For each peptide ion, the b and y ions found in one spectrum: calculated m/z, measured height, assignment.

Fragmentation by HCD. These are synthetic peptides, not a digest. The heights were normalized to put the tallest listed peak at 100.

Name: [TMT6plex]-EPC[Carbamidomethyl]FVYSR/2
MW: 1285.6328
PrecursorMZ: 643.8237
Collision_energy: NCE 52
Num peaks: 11
175.119 67 y1
262.151 17 y2
359.213 100 b1
425.214 7 y3
456.266 16 b2
524.283 6 y4
616.296 35 b3
671.351 4 y5
763.365 7 b4
831.382 3 y6
928.435 4 y7

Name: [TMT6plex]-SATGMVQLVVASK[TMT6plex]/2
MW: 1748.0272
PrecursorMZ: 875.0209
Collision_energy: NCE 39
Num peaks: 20
317.202 44 b1
376.276 53 y1
388.239 35 b2
463.308 43 y2
489.287 26 b3
534.345 43 y3
546.308 64 b4
633.413 39 y4
677.349 100 b5
732.482 18 y5
776.417 58 b6
845.566 14 y6
904.476 85 b7
973.624 8 y7
1017.560 41 b8
1072.693 3 y8
1116.628 24 b9
1203.733 3 y9
1215.697 8 b10
1260.755 2 y10

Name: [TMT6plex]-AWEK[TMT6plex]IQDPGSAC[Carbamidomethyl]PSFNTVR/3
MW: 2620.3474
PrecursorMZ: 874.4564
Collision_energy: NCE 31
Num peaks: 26
175.119 5 y1
301.207 4 b1
487.297 5 b4^2+
543.839 5 b5^2+
607.869 8 b6^2+
616.329 2 b3
646.806 2 y12^2+
665.382 100 b7^2+
742.419 1 b9^2+
785.935 2 b10^2+
820.431 8 y7
821.454 7 b11^2+
901.469 5 b12^2+
980.462 3 y8
993.511 1 b14^2+
1003.520 2 y16^2+
1051.499 2 y9
1068.041 2 y17^2+
1138.531 2 y10
1161.081 3 y18^2+
1195.552 2 y11
1224.125 2 b18^2+
1292.605 53 y12
1329.757 3 b7
1407.632 3 y13
1535.691 1 y14

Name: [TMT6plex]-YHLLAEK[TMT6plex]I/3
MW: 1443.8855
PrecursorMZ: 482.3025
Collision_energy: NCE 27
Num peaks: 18
132.102 3 y1
265.650 23 b2^2+
322.192 90 b3^2+
345.223 2 y4^2+
378.734 62 b4^2+
393.234 4 b1
401.765 5 y5^2+
414.252 34 b5^2+
458.307 3 y6^2+
478.774 25 b6^2+
489.360 36 y2
530.292 87 b2
618.402 44 y3
643.377 42 b3
689.440 100 y4
756.461 4 b4
802.524 28 y5
827.498 2 b5

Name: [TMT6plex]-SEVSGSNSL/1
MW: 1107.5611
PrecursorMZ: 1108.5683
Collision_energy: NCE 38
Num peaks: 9
219.134 1 y2
317.202 24 b1
446.245 100 b2
545.313 35 b3
632.345 22 b4
689.367 14 b5
776.399 10 b6
890.442 9 b7
977.474 3 b8

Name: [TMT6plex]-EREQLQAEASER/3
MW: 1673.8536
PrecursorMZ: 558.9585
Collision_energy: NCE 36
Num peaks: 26
175.119 100 y1
258.161 17 b2^2+
304.162 6 y2
322.682 18 b3^2+
359.213 8 b1
386.711 18 b4^2+
391.194 11 y3
443.253 12 b5^2+
462.231 53 y4
507.283 52 b6^2+
515.314 3 b2
542.801 24 b7^2+
591.273 32 y5
607.322 88 b8^2+
642.841 54 b9^2+
644.357 17 b3
658.831 10 y11^2+
662.310 74 y6
686.357 48 b10^2+
750.878 55 b11^2+
790.369 45 y7
885.499 3 b5
903.453 20 y8
1013.558 6 b6
1031.512 8 y9
1160.554 6 y10

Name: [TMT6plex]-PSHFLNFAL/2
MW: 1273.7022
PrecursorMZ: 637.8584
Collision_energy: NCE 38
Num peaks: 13
132.102 5 y1
203.139 6 y2
349.695 88 b4^2+
406.237 41 b5^2+
414.255 13 b2
463.258 100 b6^2+
464.250 20 y4
536.792 20 b7^2+
551.314 91 b3
572.311 3 b8^2+
698.382 30 b4
811.466 12 b5
925.509 12 b6

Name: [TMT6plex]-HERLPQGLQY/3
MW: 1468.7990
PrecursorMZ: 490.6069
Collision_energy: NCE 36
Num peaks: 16
182.081 28 y1
310.140 1 y2
326.690 6 b3^2+
367.229 3 b1
383.232 6 b4^2+
431.758 5 b5^2+
487.775 1 y8^2+
495.788 23 b6^2+
524.298 100 b7^2+
580.841 27 b8^2+
644.870 15 b9^2+
652.373 3 b3
765.457 2 b4
974.542 2 y8
1047.590 12 b7
1160.674 4 b8

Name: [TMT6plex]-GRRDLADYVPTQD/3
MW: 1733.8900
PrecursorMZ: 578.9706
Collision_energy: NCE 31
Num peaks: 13
134.045 3 y1
262.103 11 y2
300.201 1 b3^2+
357.714 2 b4^2+
363.151 2 y3
449.775 1 b6^2+
460.204 18 y4
507.288 38 b7^2+
588.820 36 b8^2+
638.354 100 b9^2+
686.880 2 b10^2+
737.404 19 b11^2+
801.433 3 b12^2+

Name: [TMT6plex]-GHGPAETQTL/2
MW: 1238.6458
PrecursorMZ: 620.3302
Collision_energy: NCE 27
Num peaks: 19
132.102 2 y1
233.150 15 y2
287.192 1 b1
325.185 4 b5^2+
361.208 8 y3
389.706 15 b6^2+
424.251 18 b2
440.230 23 b7^2+
462.256 7 y4
481.272 12 b3
504.259 100 b8^2+
554.783 85 b9^2+
591.298 2 y5
649.362 10 b5
759.388 2 y7
778.405 27 b6
816.410 6 y8
879.452 15 b7
1007.511 10 b8

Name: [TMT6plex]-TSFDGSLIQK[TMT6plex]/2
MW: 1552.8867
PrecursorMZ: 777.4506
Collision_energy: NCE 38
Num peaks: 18
331.218 40 b1
376.276 72 y1
418.250 31 b2
504.334 72 y2
565.318 12 b3
617.418 34 y3
680.345 100 b4
730.502 15 y4
737.367 16 b5
817.534 8 y5
824.399 47 b6
874.556 58 y6
937.483 47 b7
989.583 11 y7
1050.567 27 b8
1136.651 6 y8
1178.625 14 b9
1223.683 12 y9